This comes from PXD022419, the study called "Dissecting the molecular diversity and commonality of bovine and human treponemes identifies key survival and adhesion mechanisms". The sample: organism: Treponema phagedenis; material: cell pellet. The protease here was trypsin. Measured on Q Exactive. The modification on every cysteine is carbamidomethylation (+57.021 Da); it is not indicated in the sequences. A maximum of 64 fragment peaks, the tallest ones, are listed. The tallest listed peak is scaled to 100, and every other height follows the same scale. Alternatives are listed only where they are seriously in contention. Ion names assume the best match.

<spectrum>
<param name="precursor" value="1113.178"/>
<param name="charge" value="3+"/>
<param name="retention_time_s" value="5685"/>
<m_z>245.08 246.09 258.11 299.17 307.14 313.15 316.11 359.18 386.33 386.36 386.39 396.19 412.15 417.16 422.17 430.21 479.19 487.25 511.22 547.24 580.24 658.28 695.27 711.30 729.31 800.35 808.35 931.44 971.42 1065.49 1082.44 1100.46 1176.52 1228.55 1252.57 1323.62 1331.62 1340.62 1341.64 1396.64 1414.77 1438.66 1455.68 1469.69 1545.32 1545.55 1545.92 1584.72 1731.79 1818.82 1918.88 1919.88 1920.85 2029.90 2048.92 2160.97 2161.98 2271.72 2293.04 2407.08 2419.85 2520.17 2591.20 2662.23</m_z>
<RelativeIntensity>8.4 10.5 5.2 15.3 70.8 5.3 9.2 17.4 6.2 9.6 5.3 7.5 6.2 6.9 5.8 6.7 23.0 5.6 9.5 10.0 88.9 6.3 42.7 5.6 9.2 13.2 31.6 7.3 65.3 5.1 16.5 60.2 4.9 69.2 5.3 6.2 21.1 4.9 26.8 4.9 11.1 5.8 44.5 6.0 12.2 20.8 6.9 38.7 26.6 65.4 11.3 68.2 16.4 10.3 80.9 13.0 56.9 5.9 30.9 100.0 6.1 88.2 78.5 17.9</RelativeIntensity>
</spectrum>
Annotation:
- y2, 307.14
- y3, 422.17
- y4, 479.19
- y5, 580.24
- y6, 695.27
- y7, 808.35
- y8, 971.42
- y9, 1100.46
- y10, 1228.55
- y11, 1341.64
- y12, 1455.68
- y13, 1584.72
- y14, 1731.79
- y15, 1818.82
- y16, 1919.88
- y17, 2048.92
- y18, 2161.98
- y19, 2293.04
- y20, 2407.08
- y21, 2520.17
- y22, 2591.20
- y23, 2662.23
- y23^2, 1331.62
- b6, 547.24
- b10, 931.44
- b12, 1176.52
- y9-18, 1082.44
- y11-18, 1323.62
- y12-17, 1438.66
- b4-18, 313.15
- b8-18, 729.31
- b9-18, 800.35
- internal-DE, 245.08
- internal-NM, 246.09
- internal-ALN, 299.17
- internal-DEA, 316.11
- internal-LNM, 359.18
- internal-TDEA, 417.16
- internal-ALNM, 430.21
Rank 1: VGSSTDEAALNMIETSFENLKEYLDTGDCK
Match confidence: 99%
Modifications: only the fixed ones
Formula: C140H221N35O55S2
Monoisotopic mass: 3336.5014 Da
Matched intensity: 87%
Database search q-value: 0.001
Observed mass: 3336.512 Da
Cleavage: one end was not made by the enzyme
Order taken from the database: V1-D6, C29-K30